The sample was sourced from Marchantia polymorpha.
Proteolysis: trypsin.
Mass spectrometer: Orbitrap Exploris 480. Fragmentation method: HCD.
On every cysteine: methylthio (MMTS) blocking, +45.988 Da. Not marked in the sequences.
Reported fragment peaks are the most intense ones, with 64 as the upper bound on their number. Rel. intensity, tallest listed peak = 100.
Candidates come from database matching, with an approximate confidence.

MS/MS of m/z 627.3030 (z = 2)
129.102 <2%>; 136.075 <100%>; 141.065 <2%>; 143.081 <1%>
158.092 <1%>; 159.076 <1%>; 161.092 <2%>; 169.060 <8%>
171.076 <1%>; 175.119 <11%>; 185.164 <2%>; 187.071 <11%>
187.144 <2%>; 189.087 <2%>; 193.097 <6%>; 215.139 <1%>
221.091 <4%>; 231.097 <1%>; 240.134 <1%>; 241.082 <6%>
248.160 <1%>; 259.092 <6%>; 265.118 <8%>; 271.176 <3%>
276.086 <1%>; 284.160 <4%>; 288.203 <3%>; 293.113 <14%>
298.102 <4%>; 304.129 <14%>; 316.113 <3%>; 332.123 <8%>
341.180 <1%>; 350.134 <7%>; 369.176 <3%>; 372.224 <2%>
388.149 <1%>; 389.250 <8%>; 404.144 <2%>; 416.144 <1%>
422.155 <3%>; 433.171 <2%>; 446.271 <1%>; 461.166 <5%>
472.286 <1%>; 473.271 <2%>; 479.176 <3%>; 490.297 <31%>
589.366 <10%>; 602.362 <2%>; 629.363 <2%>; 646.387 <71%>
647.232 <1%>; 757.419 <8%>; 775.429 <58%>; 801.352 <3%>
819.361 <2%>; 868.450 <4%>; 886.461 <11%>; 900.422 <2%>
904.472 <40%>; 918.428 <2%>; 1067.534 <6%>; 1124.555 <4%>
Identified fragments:
136.075,imm. Y
158.092,y1-NH3
159.076,a2
169.060,b2-H2O
175.119,y1
187.071,b2
187.144,TL-CO internal
193.097,GY-CO internal
215.139,TL internal
221.091,GY internal
231.097,EE-CO internal
241.082,EE-H2O internal
259.092,EE internal
265.118,YE-CO internal
271.176,y2-NH3
288.203,y2
293.113,YE internal
298.102,EEG-H2O internal
316.113,EEG internal
332.123,b3-H2O
350.134,b3
372.224,y3-NH3
389.250,y3
404.144,YEE-H2O internal
422.155,YEE internal
461.166,b4-H2O
472.286,y4-H2O
473.271,y4-NH3
479.176,b4
490.297,y4
589.366,y5
629.363,y6-NH3
646.387,y6
647.232,b6-H2O
757.419,y7-H2O
775.429,y7
886.461,y8-H2O
904.472,y8
1067.534,y9
1124.555,y10
Peptide matches: {"EGYEEGVTTLR": "secure, 99%"}
Monoisotopic mass: 1252.5935 Da; Precursor error: -1.7 ppm; Share of listed intensity explained: 89%; Bond coverage: 10 of 10; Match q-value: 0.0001; From protein: Putative rRNA methyltransferase (AXG93_1774s1070, A0A176W1Q6); Order not fixed by the main ion series: none